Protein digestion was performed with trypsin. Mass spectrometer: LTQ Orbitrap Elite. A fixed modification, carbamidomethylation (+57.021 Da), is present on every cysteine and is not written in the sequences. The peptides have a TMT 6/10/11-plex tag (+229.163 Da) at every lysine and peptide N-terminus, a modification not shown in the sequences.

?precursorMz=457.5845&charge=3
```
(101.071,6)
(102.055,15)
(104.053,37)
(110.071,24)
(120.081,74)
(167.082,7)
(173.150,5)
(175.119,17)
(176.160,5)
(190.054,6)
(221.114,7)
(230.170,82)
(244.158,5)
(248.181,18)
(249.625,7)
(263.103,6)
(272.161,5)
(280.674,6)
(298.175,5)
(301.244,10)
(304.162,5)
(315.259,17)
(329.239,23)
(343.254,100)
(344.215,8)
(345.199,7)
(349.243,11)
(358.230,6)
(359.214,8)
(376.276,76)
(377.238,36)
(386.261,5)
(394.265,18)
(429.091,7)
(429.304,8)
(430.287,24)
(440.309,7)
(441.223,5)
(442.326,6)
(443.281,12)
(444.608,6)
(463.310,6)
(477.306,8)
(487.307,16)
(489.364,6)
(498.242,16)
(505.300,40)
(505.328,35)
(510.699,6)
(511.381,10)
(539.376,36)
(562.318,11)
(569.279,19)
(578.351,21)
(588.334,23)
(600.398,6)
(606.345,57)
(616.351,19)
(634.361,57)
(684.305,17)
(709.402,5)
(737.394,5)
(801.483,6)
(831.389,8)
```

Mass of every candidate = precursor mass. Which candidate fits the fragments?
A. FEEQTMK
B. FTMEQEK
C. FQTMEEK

Option C. Matched ions (b and y): 2 for A, 3 for B and 5 for C.

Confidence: 99%
Peak assignments: 101.071 [imm(Q)] | 102.055 [imm(E)] | 104.053 [imm(M)] | 120.081 [imm(F)] | 230.170 [whole tag] | 244.158 [y2-H2O(2+)] | 349.243 [a1] | 376.276 [y1] | 377.238 [b1] | 477.306 [a2] | 487.307 [y2-H2O] | 505.300 [b2] | 578.351 [a3] | 588.334 [b3-H2O] | 606.345 [b3] | 616.351 [y3-H2O] | 634.361 [y3]